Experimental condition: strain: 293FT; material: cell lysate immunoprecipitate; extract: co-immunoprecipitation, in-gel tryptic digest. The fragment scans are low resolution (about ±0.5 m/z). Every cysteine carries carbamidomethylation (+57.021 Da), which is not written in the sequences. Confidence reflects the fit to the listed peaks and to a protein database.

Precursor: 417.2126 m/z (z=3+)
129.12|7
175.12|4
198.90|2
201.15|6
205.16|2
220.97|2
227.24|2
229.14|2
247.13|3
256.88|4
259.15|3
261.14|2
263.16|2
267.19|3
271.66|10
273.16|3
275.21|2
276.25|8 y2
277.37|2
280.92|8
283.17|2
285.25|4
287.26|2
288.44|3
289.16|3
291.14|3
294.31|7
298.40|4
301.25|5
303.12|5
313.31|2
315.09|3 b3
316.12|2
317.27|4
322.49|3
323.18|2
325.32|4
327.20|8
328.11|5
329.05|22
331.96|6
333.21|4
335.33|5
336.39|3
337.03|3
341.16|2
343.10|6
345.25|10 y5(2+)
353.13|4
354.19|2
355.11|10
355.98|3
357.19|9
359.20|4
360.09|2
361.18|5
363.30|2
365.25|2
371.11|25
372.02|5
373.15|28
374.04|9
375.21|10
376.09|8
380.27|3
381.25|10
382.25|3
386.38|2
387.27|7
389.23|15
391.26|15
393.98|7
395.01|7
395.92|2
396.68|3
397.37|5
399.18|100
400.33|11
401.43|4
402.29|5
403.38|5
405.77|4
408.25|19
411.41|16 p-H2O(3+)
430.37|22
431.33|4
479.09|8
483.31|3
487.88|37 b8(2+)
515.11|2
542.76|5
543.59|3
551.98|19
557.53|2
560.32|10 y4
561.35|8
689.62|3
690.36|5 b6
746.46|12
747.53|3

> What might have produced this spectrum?
LNSM[Oxidation]VERQEK, probability 90%

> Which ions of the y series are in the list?
y2, y4 and y5.